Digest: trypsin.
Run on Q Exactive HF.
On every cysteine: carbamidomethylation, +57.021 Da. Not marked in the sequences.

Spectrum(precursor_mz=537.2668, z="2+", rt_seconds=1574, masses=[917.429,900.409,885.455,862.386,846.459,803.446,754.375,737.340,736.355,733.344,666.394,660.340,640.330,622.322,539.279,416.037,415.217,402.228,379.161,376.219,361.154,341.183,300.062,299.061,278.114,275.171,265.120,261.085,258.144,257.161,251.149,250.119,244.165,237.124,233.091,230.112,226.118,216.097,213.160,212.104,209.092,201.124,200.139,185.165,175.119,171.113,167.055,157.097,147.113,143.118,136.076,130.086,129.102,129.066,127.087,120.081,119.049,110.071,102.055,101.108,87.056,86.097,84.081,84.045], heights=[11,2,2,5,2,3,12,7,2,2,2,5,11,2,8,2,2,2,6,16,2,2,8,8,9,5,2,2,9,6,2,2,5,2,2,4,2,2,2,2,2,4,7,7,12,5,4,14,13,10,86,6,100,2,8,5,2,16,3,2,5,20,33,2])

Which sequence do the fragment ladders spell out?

The uncharged mass of the precursor at m/z 537.2668 (2+) is 1072.519 Da.

Beginning at water plus a proton (19.018), read the y ions from the C-terminus:
y1 147.113: +128.095 = K
y2 275.171: +128.058 = Q
y3 376.219: +101.048 = T
y4 539.279: +163.060 = Y
y5 640.330: +101.051 = T
y6 754.375: +114.045 = N
y7 917.429: +163.054 = Y
Subtracting the last y ion from MH+: 156.10 = a gap (could be R, or G + V, in either order)

These singly charged ions give only part of the sequence: (156.10 Da)YNTYTQK.

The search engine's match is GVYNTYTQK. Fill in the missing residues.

156.10 = GV (calculated 156.090)
Calculated mass 1072.519 Da; observed 1072.519 Da.

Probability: 0.99
Fragment annotation: imm(Q-17) 84.05; imm(K-17) 84.08; imm(N) 87.06; imm(K) 101.11; a2 129.10; y1-17 130.09; imm(Y) 136.08; y1 147.11; b2 157.10; int TQ-18 212.10; int NT 216.10; int TQ 230.11; int TY-28 237.12; int YN-28 250.12; y2-18 257.16; y2-17 258.14; int TY 265.12; y2 275.17; int YN 278.11; int YNT-18 361.15; y3 376.22; int YNT 379.16; y4 539.28; y5-18 622.32; y5 640.33; y6-18 736.36; y6-17 737.34; y6 754.38; y7-17 900.41; y7 917.43